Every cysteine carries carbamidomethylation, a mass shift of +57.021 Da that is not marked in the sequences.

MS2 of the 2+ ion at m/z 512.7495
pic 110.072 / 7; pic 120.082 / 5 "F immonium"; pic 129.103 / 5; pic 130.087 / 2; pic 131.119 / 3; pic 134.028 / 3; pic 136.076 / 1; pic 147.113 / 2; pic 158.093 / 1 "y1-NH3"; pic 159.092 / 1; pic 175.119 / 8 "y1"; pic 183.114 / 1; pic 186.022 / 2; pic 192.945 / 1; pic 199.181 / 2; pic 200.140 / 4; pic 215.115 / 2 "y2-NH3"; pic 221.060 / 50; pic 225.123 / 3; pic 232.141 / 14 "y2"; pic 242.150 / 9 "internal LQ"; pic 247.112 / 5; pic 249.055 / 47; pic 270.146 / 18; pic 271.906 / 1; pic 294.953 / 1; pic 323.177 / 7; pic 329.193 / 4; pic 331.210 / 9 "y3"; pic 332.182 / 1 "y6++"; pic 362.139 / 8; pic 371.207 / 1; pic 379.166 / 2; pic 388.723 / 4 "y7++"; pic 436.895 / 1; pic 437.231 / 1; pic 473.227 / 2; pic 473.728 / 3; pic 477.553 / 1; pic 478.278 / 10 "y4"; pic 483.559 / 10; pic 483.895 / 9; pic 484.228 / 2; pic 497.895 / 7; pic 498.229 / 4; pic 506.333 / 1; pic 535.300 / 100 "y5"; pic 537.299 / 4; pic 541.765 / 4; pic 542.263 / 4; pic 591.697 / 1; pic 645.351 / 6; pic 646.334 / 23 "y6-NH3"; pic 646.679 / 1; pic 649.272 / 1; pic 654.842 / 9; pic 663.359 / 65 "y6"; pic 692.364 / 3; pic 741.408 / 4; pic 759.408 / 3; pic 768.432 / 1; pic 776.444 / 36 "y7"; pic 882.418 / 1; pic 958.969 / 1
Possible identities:
1. SCLQGFVGR at M+1: 0.90
PTMs: only the fixed ones
Chemical formula: C43H70N14O13S
Matched intensity: 52%
Measured neutral mass: 1023.484 Da (M+1 peak)
Order taken from the database: S1-C2

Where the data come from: The sample was prepared from Homo sapiens. The proteins were cleaved with trypsin. Dissociation method: HCD.